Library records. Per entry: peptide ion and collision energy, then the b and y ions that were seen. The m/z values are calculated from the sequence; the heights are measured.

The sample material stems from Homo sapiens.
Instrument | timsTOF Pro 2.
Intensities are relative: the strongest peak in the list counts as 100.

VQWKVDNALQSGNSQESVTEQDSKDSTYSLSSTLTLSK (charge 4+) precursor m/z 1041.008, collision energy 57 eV
mass: 228.134 | h: 53 | id: b2
mass: 234.145 | h: 39 | id: y2
mass: 347.229 | h: 50 | id: y3
mass: 414.214 | h: 59 | id: b3
mass: 435.727 | h: 48 | id: b7²⁺
mass: 448.277 | h: 64 | id: y4
mass: 527.788 | h: 54 | id: b9²⁺
mass: 542.309 | h: 54 | id: b4
mass: 561.361 | h: 35 | id: y5
mass: 591.817 | h: 26 | id: b10²⁺
mass: 635.333 | h: 50 | id: b11²⁺
mass: 641.377 | h: 92 | id: b5
mass: 650.853 | h: 54 | id: y12²⁺
mass: 662.408 | h: 49 | id: y6
mass: 663.844 | h: 47 | id: b12²⁺
mass: 720.865 | h: 51 | id: b13²⁺
mass: 749.440 | h: 100 | id: y7
mass: 756.404 | h: 34 | id: b6
mass: 764.381 | h: 67 | id: b14²⁺
mass: 815.930 | h: 54 | id: y15²⁺
mass: 828.410 | h: 28 | id: b15²⁺
mass: 836.472 | h: 79 | id: y8
mass: 859.446 | h: 62 | id: y16²⁺
mass: 870.447 | h: 47 | id: b7
mass: 892.932 | h: 46 | id: b16²⁺
mass: 916.960 | h: 32 | id: y17²⁺
mass: 936.448 | h: 26 | id: b17²⁺
mass: 941.484 | h: 57 | id: b8
mass: 949.556 | h: 37 | id: y9
mass: 980.989 | h: 40 | id: y18²⁺
mass: 985.982 | h: 16 | id: b18²⁺
mass: 1036.506 | h: 49 | id: b19²⁺
mass: 1036.589 | h: 72 | id: y10
mass: 1045.510 | h: 46 | id: y19²⁺
mass: 1054.568 | h: 99 | id: b9
mass: 1096.034 | h: 99 | id: y20²⁺
mass: 1145.568 | h: 67 | id: y21²⁺
mass: 1165.056 | h: 49 | id: b21²⁺
mass: 1182.627 | h: 82 | id: b10
mass: 1189.084 | h: 65 | id: y22²⁺
mass: 1199.652 | h: 34 | id: y11
mass: 1222.570 | h: 17 | id: b22²⁺
mass: 1253.606 | h: 84 | id: y23²⁺
mass: 1266.086 | h: 31 | id: b23²⁺
mass: 1269.659 | h: 32 | id: b11
mass: 1300.699 | h: 25 | id: y12
mass: 1317.635 | h: 65 | id: y24²⁺
mass: 1326.680 | h: 15 | id: b12
mass: 1361.151 | h: 73 | id: y25²⁺
mass: 1387.647 | h: 49 | id: b25²⁺
mass: 1387.731 | h: 56 | id: y13
mass: 1418.172 | h: 23 | id: y26²⁺
mass: 1431.163 | h: 35 | id: b26²⁺
mass: 1440.723 | h: 85 | id: b13
mass: 1446.683 | h: 49 | id: y27²⁺
mass: 1481.687 | h: 32 | id: b27²⁺
mass: 1490.199 | h: 54 | id: y28²⁺
mass: 1502.758 | h: 37 | id: y14
mass: 1527.755 | h: 13 | id: b14
mass: 1554.229 | h: 35 | id: y29²⁺
mass: 1630.853 | h: 39 | id: y15
mass: 1655.814 | h: 16 | id: b15
mass: 1717.885 | h: 20 | id: y16
mass: 1800.832 | h: 13 | id: b33²⁺
mass: 1832.912 | h: 15 | id: y17
mass: 1871.888 | h: 25 | id: b17
mass: 1960.971 | h: 16 | id: y18
mass: 1970.957 | h: 45 | id: b18

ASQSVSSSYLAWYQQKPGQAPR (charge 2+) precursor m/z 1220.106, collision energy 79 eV
mass: 625.342 | h: 58 | id: y6
mass: 753.437 | h: 100 | id: y7
mass: 881.495 | h: 65 | id: y8
mass: 1009.554 | h: 13 | id: y9
mass: 1172.617 | h: 87 | id: y10
mass: 1358.696 | h: 43 | id: y11
mass: 1429.734 | h: 58 | id: y12
mass: 1430.659 | h: 23 | id: b13
mass: 1542.818 | h: 47 | id: y13
mass: 1705.881 | h: 29 | id: y14
mass: 1792.913 | h: 70 | id: y15
mass: 1966.977 | h: 44 | id: y17

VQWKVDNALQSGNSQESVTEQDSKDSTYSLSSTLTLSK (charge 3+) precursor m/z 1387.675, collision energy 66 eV
mass: 641.377 | h: 28 | id: b5
mass: 749.440 | h: 32 | id: y7
mass: 756.404 | h: 36 | id: b6
mass: 836.472 | h: 12 | id: y8
mass: 859.446 | h: 21 | id: y16²⁺
mass: 870.447 | h: 24 | id: b7
mass: 916.960 | h: 43 | id: y17²⁺
mass: 936.448 | h: 36 | id: b17²⁺
mass: 941.484 | h: 54 | id: b8
mass: 980.989 | h: 21 | id: y18²⁺
mass: 985.982 | h: 46 | id: b18²⁺
mass: 1036.506 | h: 35 | id: b19²⁺
mass: 1036.589 | h: 27 | id: y10
mass: 1045.510 | h: 40 | id: y19²⁺
mass: 1054.568 | h: 14 | id: b9
mass: 1182.627 | h: 25 | id: b10
mass: 1199.652 | h: 35 | id: y11
mass: 1269.659 | h: 27 | id: b11
mass: 1300.699 | h: 56 | id: y12
mass: 1326.680 | h: 27 | id: b12
mass: 1330.133 | h: 32 | id: b24²⁺
mass: 1387.647 | h: 100 | id: b25²⁺
mass: 1387.731 | h: 32 | id: y13
mass: 1418.172 | h: 29 | id: y26²⁺
mass: 1440.723 | h: 5 | id: b13
mass: 1502.758 | h: 38 | id: y14

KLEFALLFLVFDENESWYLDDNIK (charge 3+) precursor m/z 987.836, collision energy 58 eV
mass: 533.764 | h: 62 | id: y8²⁺
mass: 1153.552 | h: 43 | id: y9
mass: 1179.606 | h: 94 | id: b19²⁺
mass: 1282.595 | h: 31 | id: y10
mass: 1321.792 | h: 70 | id: b11
mass: 1351.655 | h: 100 | id: b22²⁺
mass: 1360.660 | h: 77 | id: y22²⁺
mass: 1396.638 | h: 77 | id: y11
mass: 1417.202 | h: 95 | id: y23²⁺
mass: 1565.861 | h: 92 | id: b13
mass: 1808.947 | h: 38 | id: b15

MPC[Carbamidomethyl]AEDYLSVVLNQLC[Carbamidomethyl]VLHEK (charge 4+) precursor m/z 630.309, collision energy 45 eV
mass: 413.214 | h: 67 | id: y3
mass: 526.298 | h: 77 | id: y4
mass: 589.211 | h: 48 | id: b5
mass: 625.367 | h: 63 | id: y5
mass: 704.238 | h: 100 | id: b6
mass: 785.397 | h: 46 | id: y6
mass: 867.301 | h: 42 | id: b7
mass: 898.482 | h: 19 | id: y7

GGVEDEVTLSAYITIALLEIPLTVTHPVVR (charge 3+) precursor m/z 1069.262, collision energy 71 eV
mass: 1231.752 | h: 82 | id: y11
mass: 1260.744 | h: 100 | id: y23²⁺
mass: 1334.647 | h: 51 | id: b13
mass: 1360.795 | h: 92 | id: y12
mass: 1473.879 | h: 61 | id: y13

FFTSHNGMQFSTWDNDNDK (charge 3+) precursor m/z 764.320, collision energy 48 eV
mass: 396.192 | h: 33 | id: b3
mass: 605.253 | h: 21 | id: y5
mass: 720.279 | h: 13 | id: y6
mass: 734.326 | h: 38 | id: b6
mass: 779.317 | h: 16 | id: y13²⁺
mass: 791.347 | h: 11 | id: b7
mass: 904.868 | h: 39 | id: y15²⁺
mass: 906.359 | h: 48 | id: y7
mass: 922.388 | h: 62 | id: b8
mass: 948.384 | h: 13 | id: y16²⁺
mass: 958.389 | h: 4 | id: b16²⁺
mass: 1007.406 | h: 43 | id: y8
mass: 1015.410 | h: 34 | id: b17²⁺
mass: 1050.446 | h: 74 | id: b9
mass: 1072.442 | h: 15 | id: y18²⁺
mass: 1094.438 | h: 100 | id: y9
mass: 1241.507 | h: 38 | id: y10
mass: 1284.547 | h: 23 | id: b11
mass: 1369.566 | h: 18 | id: y11
mass: 1385.594 | h: 30 | id: b12

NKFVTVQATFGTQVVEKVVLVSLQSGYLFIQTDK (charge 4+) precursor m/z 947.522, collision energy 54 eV
mass: 363.187 | h: 92 | id: y3
mass: 390.214 | h: 74 | id: b3
mass: 489.282 | h: 39 | id: b4
mass: 491.246 | h: 27 | id: y4
mass: 590.330 | h: 53 | id: b5
mass: 604.330 | h: 25 | id: y5
mass: 647.843 | h: 66 | id: b12²⁺
mass: 751.398 | h: 74 | id: y6
mass: 856.467 | h: 70 | id: y15²⁺
mass: 864.483 | h: 88 | id: y7
mass: 875.462 | h: 52 | id: b16²⁺
mass: 888.494 | h: 60 | id: b8
mass: 939.510 | h: 100 | id: b17²⁺
mass: 989.044 | h: 86 | id: b18²⁺
mass: 989.541 | h: 86 | id: b9
mass: 1027.546 | h: 10 | id: y8
mass: 1038.578 | h: 66 | id: b19²⁺
mass: 1084.567 | h: 45 | id: y9
mass: 1095.120 | h: 45 | id: b20²⁺
mass: 1144.654 | h: 73 | id: b21²⁺
mass: 1171.599 | h: 78 | id: y10
mass: 1193.631 | h: 45 | id: b11
mass: 1294.679 | h: 43 | id: b12
mass: 1299.658 | h: 70 | id: y11
mass: 1326.236 | h: 37 | id: y24²⁺
mass: 1499.774 | h: 80 | id: y13
mass: 1521.806 | h: 26 | id: b14
mass: 1598.842 | h: 46 | id: y14
mass: 1711.927 | h: 38 | id: y15
mass: 1749.917 | h: 11 | id: b16

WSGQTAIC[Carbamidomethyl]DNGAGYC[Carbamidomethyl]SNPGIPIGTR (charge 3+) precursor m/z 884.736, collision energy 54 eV
mass: 1011.558 | h: 50 | id: y10
mass: 1171.589 | h: 100 | id: y11
mass: 1261.527 | h: 41 | id: b12
mass: 1318.548 | h: 48 | id: b13
mass: 1334.652 | h: 92 | id: y12
mass: 1391.674 | h: 20 | id: y13

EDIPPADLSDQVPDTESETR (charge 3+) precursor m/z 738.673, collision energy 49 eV
mass: 621.284 | h: 13 | id: y5
mass: 722.332 | h: 22 | id: y6
mass: 738.330 | h: 3 | id: b7
mass: 831.876 | h: 12 | id: y15²⁺
mass: 837.358 | h: 27 | id: y7
mass: 851.415 | h: 14 | id: b8
mass: 928.929 | h: 34 | id: y17²⁺
mass: 934.411 | h: 100 | id: y8
mass: 938.447 | h: 9 | id: b9
mass: 1033.480 | h: 35 | id: y9
mass: 1053.474 | h: 14 | id: b10
mass: 1161.538 | h: 5 | id: y10
mass: 1181.532 | h: 18 | id: b11
mass: 1280.600 | h: 14 | id: b12
mass: 1363.597 | h: 23 | id: y12
mass: 1662.745 | h: 4 | id: y15